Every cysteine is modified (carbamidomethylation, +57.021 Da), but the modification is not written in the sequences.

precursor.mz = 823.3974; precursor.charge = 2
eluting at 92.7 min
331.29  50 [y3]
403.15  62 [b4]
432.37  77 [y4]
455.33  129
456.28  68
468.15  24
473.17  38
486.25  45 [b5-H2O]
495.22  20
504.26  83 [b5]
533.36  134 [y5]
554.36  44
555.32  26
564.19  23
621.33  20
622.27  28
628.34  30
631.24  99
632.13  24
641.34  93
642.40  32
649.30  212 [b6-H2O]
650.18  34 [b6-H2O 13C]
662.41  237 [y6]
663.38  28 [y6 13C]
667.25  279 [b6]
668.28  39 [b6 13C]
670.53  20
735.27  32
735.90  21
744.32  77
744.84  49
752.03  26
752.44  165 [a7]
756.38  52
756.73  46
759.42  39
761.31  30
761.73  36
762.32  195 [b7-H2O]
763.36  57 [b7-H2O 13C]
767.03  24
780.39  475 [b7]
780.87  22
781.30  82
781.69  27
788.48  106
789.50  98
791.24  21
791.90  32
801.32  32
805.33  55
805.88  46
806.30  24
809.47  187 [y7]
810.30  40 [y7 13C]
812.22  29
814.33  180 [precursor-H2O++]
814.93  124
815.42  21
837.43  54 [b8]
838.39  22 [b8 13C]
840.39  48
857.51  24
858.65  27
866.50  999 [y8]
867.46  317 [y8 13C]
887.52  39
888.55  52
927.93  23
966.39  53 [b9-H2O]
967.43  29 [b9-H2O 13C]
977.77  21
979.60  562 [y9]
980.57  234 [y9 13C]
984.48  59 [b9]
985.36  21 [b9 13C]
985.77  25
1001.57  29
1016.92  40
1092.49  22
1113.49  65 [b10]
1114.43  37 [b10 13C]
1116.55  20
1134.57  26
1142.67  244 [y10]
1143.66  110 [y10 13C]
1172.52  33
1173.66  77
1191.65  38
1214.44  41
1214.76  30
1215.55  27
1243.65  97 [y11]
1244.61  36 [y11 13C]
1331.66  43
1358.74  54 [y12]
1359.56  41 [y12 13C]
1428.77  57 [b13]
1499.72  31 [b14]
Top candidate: SAEDTYLGFETTLAK
How sure: confident, 99%
Modifications: none
Elemental formula: C73H112N16O27
Calculated mass: 1644.7883 Da
Precursor mass error: -4.9 ppm
Bond coverage: 12 of 14
Source protein: DUF4200 domain-containing protein (AB1Y20_016760, A0AB34I8U0)
Taxon: Prymnesium parvum

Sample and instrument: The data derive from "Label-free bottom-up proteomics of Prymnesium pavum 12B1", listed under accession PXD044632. Origin (species): Prymnesium parvum. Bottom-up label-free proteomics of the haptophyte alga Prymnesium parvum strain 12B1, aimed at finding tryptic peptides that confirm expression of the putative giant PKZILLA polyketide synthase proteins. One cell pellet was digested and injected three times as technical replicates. Experimental condition: strain: 12B1; material: lyophilized cell pellet; extract: tryptic peptides (urea/SDS lysate). Peptides were produced with trypsin as the protease. Data were collected with CID fragmentation on Orbitrap Fusion. MS2 resolution: low (0.5 m/z tolerance).